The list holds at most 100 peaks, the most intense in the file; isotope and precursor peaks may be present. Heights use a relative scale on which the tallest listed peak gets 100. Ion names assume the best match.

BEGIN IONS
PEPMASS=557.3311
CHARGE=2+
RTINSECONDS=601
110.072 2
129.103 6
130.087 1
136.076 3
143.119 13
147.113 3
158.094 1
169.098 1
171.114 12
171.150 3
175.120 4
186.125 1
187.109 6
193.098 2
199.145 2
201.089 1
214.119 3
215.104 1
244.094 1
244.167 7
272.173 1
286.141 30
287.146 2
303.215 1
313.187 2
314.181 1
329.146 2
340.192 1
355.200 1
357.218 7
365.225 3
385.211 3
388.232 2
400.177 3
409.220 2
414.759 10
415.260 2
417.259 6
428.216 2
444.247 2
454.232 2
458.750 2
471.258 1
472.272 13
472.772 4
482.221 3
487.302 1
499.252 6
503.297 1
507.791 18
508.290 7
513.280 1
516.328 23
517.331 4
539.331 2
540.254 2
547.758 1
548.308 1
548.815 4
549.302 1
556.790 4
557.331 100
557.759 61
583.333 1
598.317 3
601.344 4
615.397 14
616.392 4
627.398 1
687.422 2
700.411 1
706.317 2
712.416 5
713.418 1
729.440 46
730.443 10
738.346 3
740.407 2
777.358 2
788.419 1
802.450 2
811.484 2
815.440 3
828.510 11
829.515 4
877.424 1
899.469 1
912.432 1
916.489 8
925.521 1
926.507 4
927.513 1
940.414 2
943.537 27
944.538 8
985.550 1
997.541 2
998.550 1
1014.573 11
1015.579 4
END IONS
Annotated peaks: y1-H2O+ = 129.10; y1-NH3+ = 130.09; a2+ = 143.12; y1+ = 147.11; b2+ = 171.11; int VN-CO = 186.13; int DV-CO = 187.11; int VN = 214.12; int DV = 215.10; b3+ = 286.14; b3+ 13C = 287.15; y2+ = 303.22; int DVN = 329.15; a4+ = 357.22; y6++ = 365.23; b4+ = 385.21; y7++ = 414.76; y7++ 13C = 415.26; y3+ = 417.26; a5+ = 471.26; y8++ = 472.27; y8++ 13C = 472.77; b5+ = 499.25; y9++ = 507.79; y9++ 13C = 508.29; y4+ = 516.33; y4+ 13C = 517.33; prec-NH3++ = 548.82; b6+ = 598.32; y5+ = 615.40; y6-NH3+ = 712.42; y6-NH3+ 13C = 713.42; y6+ = 729.44; y6+ 13C = 730.44; y7-NH3+ = 811.48; y7+ = 828.51; y7+ 13C = 829.52; y8-H2O+ = 925.52; y8-NH3+ = 926.51; y8-NH3+ 13C = 927.51; y8+ = 943.54; y8+ 13C = 944.54; y9-NH3+ = 997.54; y9-NH3+ 13C = 998.55; y9+ = 1014.57; y9+ 13C = 1015.58
Top hit: VADVNVVNRK
Certainty: 90%
Modifications: none; Precursor mass error: +15.6 ppm; Matched intensity: 56%; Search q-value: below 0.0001; Source protein: Large ribosomal subunit protein uL23 (rplW, Q72CH8); Position in protein: 51-60; Organism: Nitratidesulfovibrio vulgaris; Measured neutral mass: 1112.648 Da
Likely co-fragmented peptide: VVNDALEAKR, 2+, precursor 557.81. Ions: y1+ = 175.12; b2+ = 199.15; b3+ = 313.19; b4+ = 428.22; y4+ = 503.30; y6+ = 687.42; y7+ = 802.45; y8+ = 916.49

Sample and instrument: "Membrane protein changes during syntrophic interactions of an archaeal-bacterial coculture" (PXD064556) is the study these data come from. Species in the dataset: Nitratidesulfovibrio vulgaris str. Hildenborough and Methanococcus maripaludis S2. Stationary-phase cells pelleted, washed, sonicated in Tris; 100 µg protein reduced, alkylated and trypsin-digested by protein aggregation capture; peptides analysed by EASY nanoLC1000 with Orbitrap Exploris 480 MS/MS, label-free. Experimental condition: material: whole cells; medium: CCMA medium, anaerobic, 37 °C; time: stationary phase. Digestion: trypsin. Run on Orbitrap Exploris 480, fragmented with HCD.